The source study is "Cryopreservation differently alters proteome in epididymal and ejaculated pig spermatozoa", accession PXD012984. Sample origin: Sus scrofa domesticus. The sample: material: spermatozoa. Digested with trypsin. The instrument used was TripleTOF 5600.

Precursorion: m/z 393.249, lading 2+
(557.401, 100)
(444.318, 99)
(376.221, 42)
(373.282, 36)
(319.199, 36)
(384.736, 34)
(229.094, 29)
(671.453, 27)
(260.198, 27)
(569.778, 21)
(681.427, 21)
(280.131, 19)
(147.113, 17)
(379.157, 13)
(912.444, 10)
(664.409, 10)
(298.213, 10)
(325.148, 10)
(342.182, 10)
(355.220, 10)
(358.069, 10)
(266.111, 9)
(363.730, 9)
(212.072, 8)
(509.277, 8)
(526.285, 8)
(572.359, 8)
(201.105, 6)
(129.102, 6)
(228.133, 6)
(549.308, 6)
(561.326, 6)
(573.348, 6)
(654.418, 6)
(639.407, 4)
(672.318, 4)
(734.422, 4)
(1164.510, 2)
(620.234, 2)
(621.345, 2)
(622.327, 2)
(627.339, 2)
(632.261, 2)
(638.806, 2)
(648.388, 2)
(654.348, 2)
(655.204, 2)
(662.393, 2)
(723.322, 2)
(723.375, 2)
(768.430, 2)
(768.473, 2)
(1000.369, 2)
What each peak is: y1 +K at 147.113, y2 +L at 260.198, y3 +L at 373.282, y4 +A at 444.318, y5 +I at 557.401, y6 +N at 671.453, b2 +NN at 229.094, b3 +I at 342.182, y1-H2O at 129.102, y6-NH3 at 654.418, b3-NH3 at 325.148, b5-NH3 at 509.277, precursor-NH3++ at 384.736, int. NI at 228.133, int. IAL at 298.213
Call: NNIALLK (confidence 99%)
Chemical formula: C35H64N10O10
Theoretical neutral mass: 784.4807 Da
Explained intensity: 59%
Backbone bonds with an ion: 6 of 6
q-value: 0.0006
Neutral mass: 784.483 Da